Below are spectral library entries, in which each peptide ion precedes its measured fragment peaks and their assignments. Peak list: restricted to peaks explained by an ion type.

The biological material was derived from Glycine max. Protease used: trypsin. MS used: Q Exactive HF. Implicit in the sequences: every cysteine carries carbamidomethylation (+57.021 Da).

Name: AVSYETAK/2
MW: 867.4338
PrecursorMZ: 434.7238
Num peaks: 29
72.081 100 immonium V
74.061 3 immonium T
84.045 2 immonium E-H2O
84.081 14 immonium K-NH3
102.055 4 immonium E
129.102 18 y1-H2O
130.086 9 y1-NH3
136.076 9 immonium Y
143.118 88 a2
147.113 20 y1
159.113 1 int VS-CO
171.112 20 b2
173.092 3 int TA
187.107 1 int VS
201.123 4 y2-NH3
203.102 3 int ET-CO
213.086 4 int ET-H2O
218.150 9 y2
223.107 14 int SY-CO
231.097 4 int ET
251.102 8 int SY
293.110 2 int YE
319.197 13 y3
380.146 5 int SYE
430.230 3 y4-H2O
448.236 5 y4
481.194 1 int SYET
611.301 4 y5
698.335 16 y6
Confidence in the match: confident, 99%

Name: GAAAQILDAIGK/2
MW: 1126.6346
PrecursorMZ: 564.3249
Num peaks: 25
84.045 11 immonium Q-NH3
84.082 16 immonium K-NH3
86.097 100 immonium L/I
101.072 22 a2
115.087 7 int AA-CO
129.066 22 b2
129.102 22 y1-H2O
130.086 8 y1-NH3
143.082 6 int AA
143.118 9 int IG-CO
147.113 12 y1
171.113 9 int IG
200.103 41 b3
201.124 5 int LD-CO
204.134 19 y2
229.119 3 int LD
243.145 5 a4
271.140 11 b4
300.156 9 int LDA
317.219 7 y3
388.255 6 y4
413.239 4 int ILDA
503.283 8 y5
616.367 12 y6
729.451 10 y7
Confidence in the match: confident, 99%